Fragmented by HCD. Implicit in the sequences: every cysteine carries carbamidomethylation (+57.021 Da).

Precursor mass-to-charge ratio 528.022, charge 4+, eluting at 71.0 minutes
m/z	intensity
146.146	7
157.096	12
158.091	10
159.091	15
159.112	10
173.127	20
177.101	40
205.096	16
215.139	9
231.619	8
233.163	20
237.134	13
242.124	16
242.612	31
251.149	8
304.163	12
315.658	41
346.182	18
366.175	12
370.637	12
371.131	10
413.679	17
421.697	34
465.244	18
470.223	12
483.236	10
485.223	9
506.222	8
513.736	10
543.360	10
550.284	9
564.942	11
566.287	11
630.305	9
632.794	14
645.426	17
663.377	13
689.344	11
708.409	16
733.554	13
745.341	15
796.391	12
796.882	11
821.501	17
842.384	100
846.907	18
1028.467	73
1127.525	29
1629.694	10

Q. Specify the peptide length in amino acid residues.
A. Number of residues: 18.

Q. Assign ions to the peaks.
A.
- 346.182: y3
- 483.236: y4
- 242.124: y4²⁺
- 630.305: y5
- 315.658: y5²⁺
- 745.341: y6
- 842.384: y7
- 421.697: y7²⁺
- 1028.467: y8
- 1127.525: y9
- 632.794: y10²⁺
- 689.344: y11²⁺
- 796.391: y13²⁺
- 846.907: y14²⁺
- 564.942: y14³⁺
- 157.096: b2
- 304.163: b3
- 158.091: y1-NH3
- 506.222: y8-NH3²⁺
- 177.101: int GF-CO
- 205.096: int GF
- 215.139: int LT
- 237.134: int HV
- 251.149: int LH
- 366.175: int DLH
- 465.244: int VDLH
- 159.091: imm W

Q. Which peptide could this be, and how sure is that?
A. VGFLTVDLHVWPDFHGNR
Est. probability: 0.99

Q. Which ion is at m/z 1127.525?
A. The peak at m/z 1127.525 comes from y9, that is, the last 9 residues (VWPDFHGNR), charge 1+.

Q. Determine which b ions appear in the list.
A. b2 and b3.

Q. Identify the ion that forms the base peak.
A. The ion y7 gives the peak at m/z 842.384; it corresponds to the last 7 residues (PDFHGNR), charge 1+.